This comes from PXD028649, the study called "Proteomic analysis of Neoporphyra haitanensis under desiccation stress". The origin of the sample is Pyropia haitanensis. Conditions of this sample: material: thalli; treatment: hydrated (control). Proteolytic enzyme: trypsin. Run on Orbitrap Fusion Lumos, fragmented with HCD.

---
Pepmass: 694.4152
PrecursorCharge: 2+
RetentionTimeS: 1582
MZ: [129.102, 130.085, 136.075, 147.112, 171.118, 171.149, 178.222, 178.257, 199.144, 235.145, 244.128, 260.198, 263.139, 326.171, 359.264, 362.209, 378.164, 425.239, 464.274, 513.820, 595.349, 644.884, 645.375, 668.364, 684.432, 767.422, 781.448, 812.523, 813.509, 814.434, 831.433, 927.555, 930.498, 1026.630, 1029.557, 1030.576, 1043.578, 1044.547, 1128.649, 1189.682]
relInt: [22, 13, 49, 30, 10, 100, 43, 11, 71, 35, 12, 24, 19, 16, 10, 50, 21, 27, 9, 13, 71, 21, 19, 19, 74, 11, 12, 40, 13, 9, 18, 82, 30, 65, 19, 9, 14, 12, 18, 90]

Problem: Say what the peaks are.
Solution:
m/z 147.112: y1
m/z 260.198: y2
m/z 359.264: y3
m/z 684.432: y6
m/z 812.523: y7
m/z 927.555: y8
m/z 464.274: y8^2
m/z 1026.630: y9
m/z 513.820: y9^2
m/z 1189.682: y10
m/z 595.349: y10^2
m/z 644.884: y11^2
m/z 199.144: b2
m/z 362.209: b3
m/z 1029.557: b9
m/z 1128.649: b10
m/z 129.102: y1-H2O
m/z 130.085: y1-NH3
m/z 171.149: a2
m/z 235.145: int VY-CO
m/z 244.128: int DK
m/z 263.139: int VY
m/z 326.171: int PVE
m/z 378.164: int YVD
m/z 425.239: int PVEV
m/z 136.075: imm. Y

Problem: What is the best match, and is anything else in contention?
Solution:
  VVYVDKPVEVIK | confident, 99%

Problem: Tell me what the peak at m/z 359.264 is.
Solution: Assignment for m/z 359.264: y3, i.e. the last 3 residues (VIK), charge 1+.